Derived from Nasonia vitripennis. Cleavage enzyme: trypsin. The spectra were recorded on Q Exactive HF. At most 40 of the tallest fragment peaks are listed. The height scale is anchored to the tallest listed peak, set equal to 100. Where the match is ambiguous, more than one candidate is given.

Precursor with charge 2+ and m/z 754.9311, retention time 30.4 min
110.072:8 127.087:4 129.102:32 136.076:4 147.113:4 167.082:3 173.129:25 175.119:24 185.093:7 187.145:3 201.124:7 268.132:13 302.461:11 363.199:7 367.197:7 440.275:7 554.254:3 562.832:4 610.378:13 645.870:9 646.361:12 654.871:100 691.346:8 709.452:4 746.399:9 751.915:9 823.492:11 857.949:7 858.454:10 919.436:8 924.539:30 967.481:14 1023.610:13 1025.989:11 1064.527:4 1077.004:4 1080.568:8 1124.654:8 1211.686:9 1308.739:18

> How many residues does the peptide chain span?
The peptide has 14 residues.

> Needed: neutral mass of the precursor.
The expression (m/z − 1.00728) × 2 evaluates to 1507.848 Da.

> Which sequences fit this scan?
SLPSTVTNVGLHKR (99%)

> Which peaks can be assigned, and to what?
175.119 is y1 | 440.275 is y3 | 610.378 is y5 | 709.452 is y6 | 823.492 is y7 | 924.539 is y8 | 1023.610 is y9 | 1124.654 is y10 | 562.832 is y10^2 | 1211.686 is y11 | 1308.739 is y12 | 654.871 is y12^2 | 201.124 is b2 | 645.870 is y12-18^2 | 646.361 is y12-17^2 | 367.197 is b4-18 | 173.129 is a2 | 167.082 is internal PS-18 | 185.093 is internal PS | 110.072 is Imm-H

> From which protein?
Fatty acid synthase (100121447, A0A7M7GC03), residues 799 to 812.